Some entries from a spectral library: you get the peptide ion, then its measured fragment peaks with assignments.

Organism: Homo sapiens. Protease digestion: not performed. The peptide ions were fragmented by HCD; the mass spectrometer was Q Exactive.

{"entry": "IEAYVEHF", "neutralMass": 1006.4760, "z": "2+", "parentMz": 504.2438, "m_z": [110.071,119.049,120.081,123.117,129.102,130.086,132.102,133.086,136.075,147.112,149.045,167.055,177.112,182.081,184.170,185.165,197.128,199.181,201.123,207.112,213.160,215.139,216.132,217.082,218.149,219.134,235.107,243.134,245.077,249.098,267.108,285.134,299.061,300.062,303.145,314.171,316.114,356.055,366.177,401.238,414.177,416.037,432.187,458.311,489.278,494.797,510.291,531.255,572.283,600.277,677.376,694.318,729.318,747.342,765.356,765.448,780.409,790.459,793.457,794.459,861.502,876.385,894.398,907.541], "rel_int": [0.47,0.08,0.30,0.06,0.52,0.10,0.20,0.13,0.39,0.15,0.05,0.10,0.06,0.07,0.09,0.18,0.05,0.05,0.10,0.06,0.05,1.00,0.10,0.22,0.06,0.10,0.07,0.66,0.25,0.07,0.15,0.06,0.15,0.19,0.68,0.09,0.12,0.07,0.08,0.18,0.12,0.12,0.25,0.18,0.05,0.05,0.07,0.20,0.12,0.16,0.11,0.18,0.07,0.07,0.61,0.05,0.06,0.07,0.06,0.21,0.05,0.12,0.32,0.08], "ann": ["imm(H)","","imm(F)","","","","","","imm(Y)","","","","","","","","","","","internal-AY-CO","","a2+","","","","","internal-AY","b2+","","internal-EH-H2O","internal-EH","y2-H2O+","","","y2+","b3+","","","internal-VEH","","y3-H2O+","","y3+","","","","","y4+","","","","y5+","","y6-H2O+","y6+","","","","","","","y7-H2O+","y7+",""]}
Estimated probability: 99%

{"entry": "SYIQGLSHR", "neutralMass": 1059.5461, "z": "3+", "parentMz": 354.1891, "m_z": [112.087,115.086,120.081,123.116,129.102,131.118,132.102,136.075,143.117,147.112,157.097,172.133,173.128,175.119,178.086,183.041,193.138,201.123,219.135,223.107,225.123,227.175,233.132,242.150,249.160,251.102,254.161,281.658,285.010,290.183,312.178,316.190,336.194,337.140,340.185,340.677,368.203,385.255,388.214,392.221,399.209,404.251,408.237,408.727,413.981,417.240,425.256,430.265,430.739,453.291,457.769,465.268,466.278,473.782,481.288,482.309,485.270,512.294,569.314,579.359,680.346,693.405,697.375,731.426], "rel_int": [0.02,0.02,0.11,0.02,0.09,0.03,0.04,0.12,0.02,0.02,0.03,0.05,0.06,0.07,0.03,0.02,0.06,0.02,0.02,0.25,0.02,0.02,0.02,0.02,0.03,0.02,0.04,0.01,0.06,0.03,0.02,0.02,0.03,0.04,0.05,0.09,0.04,0.09,0.01,0.02,0.05,0.02,0.03,0.01,0.02,0.25,0.03,0.04,0.04,0.02,0.02,0.06,0.02,1.00,0.08,0.07,0.02,0.02,0.13,0.07,0.01,0.04,0.05,0.02], "ann": ["imm(R-NH3)","","","","","","","imm(Y)","","","","","","y1+","","","","","","a2+","","","","","","b2+","","","","","y2+","","a3+","","y6-H2O++","y6-NH3++","","","","","y3+","","","","","","","","","","","","","","","","","y4+","y5+","","y6-NH3+","","y6+",""]}
Estimated probability: 99%

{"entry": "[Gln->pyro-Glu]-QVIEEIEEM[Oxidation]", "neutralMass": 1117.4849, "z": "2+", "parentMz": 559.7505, "m_z": [119.049,120.081,129.102,130.065,132.102,133.086,136.075,145.085,166.053,166.086,169.133,173.128,177.087,177.112,182.081,183.113,186.123,195.077,197.128,201.123,211.108,213.087,214.143,215.138,225.123,231.098,233.150,241.082,243.134,259.075,259.092,277.085,283.144,295.096,296.197,324.191,326.171,335.176,342.129,354.165,370.669,372.176,375.660,384.666,388.116,392.294,406.127,415.982,424.138,453.237,483.210,501.215,523.895,525.876,537.222,541.907,550.270,582.278,714.304,774.458,786.334,827.390,828.396,887.544], "rel_int": [0.01,0.13,0.17,0.01,0.03,0.07,0.13,0.01,0.25,0.01,0.01,0.02,0.03,0.02,0.02,0.06,0.02,0.01,0.02,0.04,0.02,0.07,0.01,0.04,0.02,0.02,0.01,0.03,0.12,0.03,0.11,0.15,0.01,0.07,0.05,0.07,0.03,0.03,0.01,0.05,0.02,0.10,0.01,0.02,0.07,1.00,0.10,0.02,0.03,0.03,0.02,0.02,0.02,0.02,0.02,0.04,0.02,0.02,0.02,0.02,0.03,0.01,0.02,0.02], "ann": ["","","","","","","","","y1+","","","","","","","a2+","","","","","b2+","","","","","y2-CH4SO+","","","","","","y2-H2O+","","y2+","a3+","b3+","","","","internal-IEE-H2O","","internal-IEE","","","","","y3-H2O+","","y3+","b4+","","","","","y4+","","","b5+","","","","","",""]}
Estimated probability: 99%